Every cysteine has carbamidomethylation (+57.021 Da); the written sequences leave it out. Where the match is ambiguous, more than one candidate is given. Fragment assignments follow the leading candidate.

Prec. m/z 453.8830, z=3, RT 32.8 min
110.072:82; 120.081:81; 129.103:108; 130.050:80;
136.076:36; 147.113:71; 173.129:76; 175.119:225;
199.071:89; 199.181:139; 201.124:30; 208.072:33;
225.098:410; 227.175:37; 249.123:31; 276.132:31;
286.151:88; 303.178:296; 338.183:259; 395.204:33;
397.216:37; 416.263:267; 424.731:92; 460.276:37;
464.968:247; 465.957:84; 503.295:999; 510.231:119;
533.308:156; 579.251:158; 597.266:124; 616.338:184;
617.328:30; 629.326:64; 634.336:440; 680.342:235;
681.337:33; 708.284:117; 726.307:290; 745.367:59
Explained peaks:
- y1, 175.119
- y2, 303.178
- y3, 416.263
- y4, 503.295
- y5, 634.336
- b2, 225.098
- b3, 338.183
- b4, 395.204
- b5, 510.231
- b6, 597.266
- b7, 726.307
- y2-NH3, 286.151
- y6-H2O, 745.367
- b6-H2O, 579.251
- internal SL-CO, 173.129
- internal SL, 201.124
- imm. H, 110.072
Suggested sequence: SHIGN[Deamidated]SEMSLQR - 99%
Modifications: deamidation on N5 | Formula: C54H90N18O21S | Matched intensity: 66% | Bonds covered: 10 of 11 | From protein: Kinesin-like protein KIF2B (KIF2B, Q8N4N8) | Residues: 567-578 | Taxon: Homo sapiens

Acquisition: Taxonomy: Homo sapiens. Protein digestion was performed with trypsin. The data were collected using HCD fragmentation.